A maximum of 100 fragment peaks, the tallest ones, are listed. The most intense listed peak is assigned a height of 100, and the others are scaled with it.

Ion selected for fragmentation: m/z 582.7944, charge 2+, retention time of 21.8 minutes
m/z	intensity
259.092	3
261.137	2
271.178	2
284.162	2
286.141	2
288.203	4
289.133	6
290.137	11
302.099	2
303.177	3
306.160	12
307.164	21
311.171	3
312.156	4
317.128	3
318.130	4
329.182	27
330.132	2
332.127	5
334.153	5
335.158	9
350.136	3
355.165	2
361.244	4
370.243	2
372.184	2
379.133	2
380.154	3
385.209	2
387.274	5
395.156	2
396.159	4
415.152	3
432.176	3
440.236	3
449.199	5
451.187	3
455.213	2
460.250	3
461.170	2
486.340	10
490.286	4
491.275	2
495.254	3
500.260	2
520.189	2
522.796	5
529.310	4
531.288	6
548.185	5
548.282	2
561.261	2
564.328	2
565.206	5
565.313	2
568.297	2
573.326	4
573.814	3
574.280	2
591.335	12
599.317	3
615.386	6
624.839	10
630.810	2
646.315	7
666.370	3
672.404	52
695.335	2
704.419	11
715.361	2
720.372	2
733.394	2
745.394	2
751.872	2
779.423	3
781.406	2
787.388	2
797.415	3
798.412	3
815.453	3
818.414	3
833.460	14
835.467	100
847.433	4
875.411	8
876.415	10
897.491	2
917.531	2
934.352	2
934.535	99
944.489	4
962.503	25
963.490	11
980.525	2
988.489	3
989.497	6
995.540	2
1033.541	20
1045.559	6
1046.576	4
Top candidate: MAEELTELTK [very strong, 99%]
Calculated mass: 1163.5744 Da
Intensity explained: 16%
Bond coverage: 7 of 9
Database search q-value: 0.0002
Source protein: Uncharacterized protein (MXAN_5727, Q1D0F8)
Organism: Myxococcus xanthus
Observed mass: 1163.574 Da
Cleavage: one end was not made by the enzyme
What each peak is:
- 361.244: y3
- 490.286: y4
- 591.335: y5
- 704.419: y6
- 833.460: y7
- 962.503: y8
- 1033.541: y9
- 332.127: b3
- 461.170: b4
- 573.326: y5-H2O
- 815.453: y7-H2O
- 944.489: y8-H2O
- 574.280: parent-NH3++

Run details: Sample species: Myxococcus xanthus DK 1622. The sample: strain: DK1622 background; material: cells. The protease here was trypsin. Acquired on Orbitrap Exploris 480 with HCD.